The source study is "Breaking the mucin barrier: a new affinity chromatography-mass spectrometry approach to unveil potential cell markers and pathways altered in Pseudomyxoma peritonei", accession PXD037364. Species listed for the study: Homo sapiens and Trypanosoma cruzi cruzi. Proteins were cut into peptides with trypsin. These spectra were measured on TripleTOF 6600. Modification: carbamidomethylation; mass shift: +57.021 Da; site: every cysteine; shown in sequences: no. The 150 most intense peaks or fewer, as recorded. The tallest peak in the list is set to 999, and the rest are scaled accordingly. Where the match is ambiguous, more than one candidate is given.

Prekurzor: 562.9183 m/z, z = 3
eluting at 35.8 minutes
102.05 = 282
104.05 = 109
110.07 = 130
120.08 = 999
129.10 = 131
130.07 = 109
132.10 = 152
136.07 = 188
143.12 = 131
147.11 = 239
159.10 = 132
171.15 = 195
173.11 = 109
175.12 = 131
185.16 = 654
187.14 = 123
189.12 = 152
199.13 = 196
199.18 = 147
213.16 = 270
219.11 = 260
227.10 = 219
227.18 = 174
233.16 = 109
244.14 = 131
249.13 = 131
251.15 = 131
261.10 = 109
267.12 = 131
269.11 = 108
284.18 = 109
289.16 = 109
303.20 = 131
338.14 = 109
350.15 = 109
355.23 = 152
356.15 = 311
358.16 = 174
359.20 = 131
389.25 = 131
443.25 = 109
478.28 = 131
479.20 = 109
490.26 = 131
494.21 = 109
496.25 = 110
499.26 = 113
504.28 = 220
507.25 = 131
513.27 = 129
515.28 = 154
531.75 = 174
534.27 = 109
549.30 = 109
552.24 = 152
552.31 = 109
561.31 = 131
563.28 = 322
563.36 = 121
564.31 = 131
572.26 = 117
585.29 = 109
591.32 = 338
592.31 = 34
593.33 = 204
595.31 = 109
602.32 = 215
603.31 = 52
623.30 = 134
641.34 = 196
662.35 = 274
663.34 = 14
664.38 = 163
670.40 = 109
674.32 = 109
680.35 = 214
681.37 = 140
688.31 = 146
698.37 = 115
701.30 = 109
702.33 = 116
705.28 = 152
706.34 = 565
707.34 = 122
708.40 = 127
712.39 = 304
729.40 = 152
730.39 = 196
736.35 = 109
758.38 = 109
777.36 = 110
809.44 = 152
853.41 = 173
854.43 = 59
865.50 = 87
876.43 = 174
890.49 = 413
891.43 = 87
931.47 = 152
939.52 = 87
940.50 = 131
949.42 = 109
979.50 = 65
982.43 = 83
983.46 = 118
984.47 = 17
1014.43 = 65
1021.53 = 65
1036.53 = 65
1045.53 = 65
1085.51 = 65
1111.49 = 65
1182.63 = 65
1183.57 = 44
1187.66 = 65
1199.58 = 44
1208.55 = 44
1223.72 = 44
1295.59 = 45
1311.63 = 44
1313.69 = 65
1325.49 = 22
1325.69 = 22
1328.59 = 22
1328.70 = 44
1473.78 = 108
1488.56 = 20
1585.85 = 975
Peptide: FAMEPEEFDSDTLR (99%)
Theoretical neutral mass: 1685.7243 Da; Mass error: +5.2 ppm; Matched intensity: 20%; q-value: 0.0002; Protein's organism: Homo sapiens; Order not shown by the fragments: F1-A2, T12-R14
Assignments: 102.05 imm(E); 104.05 imm(M); 120.08 imm(F); 219.11 b2; 350.15 b3; 389.25 y3; 479.20 b4; 504.28 y4; 591.32 y5; 592.31 y5 13C; 705.28 b6; 706.34 y6; 707.34 y6 13C; 853.41 y7; 982.43 y8; 1111.49 y9; 1208.55 y10